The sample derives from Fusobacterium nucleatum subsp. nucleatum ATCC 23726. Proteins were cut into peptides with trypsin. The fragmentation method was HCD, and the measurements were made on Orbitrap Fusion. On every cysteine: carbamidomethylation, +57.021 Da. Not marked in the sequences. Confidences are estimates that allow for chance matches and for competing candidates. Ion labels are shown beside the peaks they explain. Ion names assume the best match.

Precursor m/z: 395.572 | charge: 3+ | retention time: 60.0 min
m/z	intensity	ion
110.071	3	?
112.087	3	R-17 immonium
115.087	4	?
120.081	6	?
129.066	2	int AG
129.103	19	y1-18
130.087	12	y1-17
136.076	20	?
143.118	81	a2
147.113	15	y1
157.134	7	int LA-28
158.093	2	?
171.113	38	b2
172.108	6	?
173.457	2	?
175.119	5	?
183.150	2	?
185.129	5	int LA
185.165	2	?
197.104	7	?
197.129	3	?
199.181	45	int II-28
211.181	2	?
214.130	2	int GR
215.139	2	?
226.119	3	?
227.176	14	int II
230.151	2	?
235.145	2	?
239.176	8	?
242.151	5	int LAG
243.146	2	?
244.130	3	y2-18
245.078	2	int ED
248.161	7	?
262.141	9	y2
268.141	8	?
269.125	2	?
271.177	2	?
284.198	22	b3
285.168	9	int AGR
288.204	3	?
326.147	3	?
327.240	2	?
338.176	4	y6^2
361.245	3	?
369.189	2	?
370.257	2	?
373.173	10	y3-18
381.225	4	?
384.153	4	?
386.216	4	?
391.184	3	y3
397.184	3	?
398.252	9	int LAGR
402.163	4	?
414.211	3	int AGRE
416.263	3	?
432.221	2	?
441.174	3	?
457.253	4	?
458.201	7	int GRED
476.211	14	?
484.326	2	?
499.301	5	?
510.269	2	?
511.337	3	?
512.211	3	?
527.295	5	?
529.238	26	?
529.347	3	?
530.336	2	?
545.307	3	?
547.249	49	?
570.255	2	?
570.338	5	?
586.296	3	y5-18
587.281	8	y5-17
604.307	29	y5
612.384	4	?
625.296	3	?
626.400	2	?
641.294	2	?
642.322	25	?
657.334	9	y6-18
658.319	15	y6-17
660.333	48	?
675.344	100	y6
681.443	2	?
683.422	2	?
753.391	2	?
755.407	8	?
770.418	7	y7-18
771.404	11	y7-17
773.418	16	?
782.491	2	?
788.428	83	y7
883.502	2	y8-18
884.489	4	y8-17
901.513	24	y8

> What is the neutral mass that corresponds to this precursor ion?
From (m/z − 1.00728) × 3 we get 1183.694 Da.

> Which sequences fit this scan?
IGIILAGREDK (firm)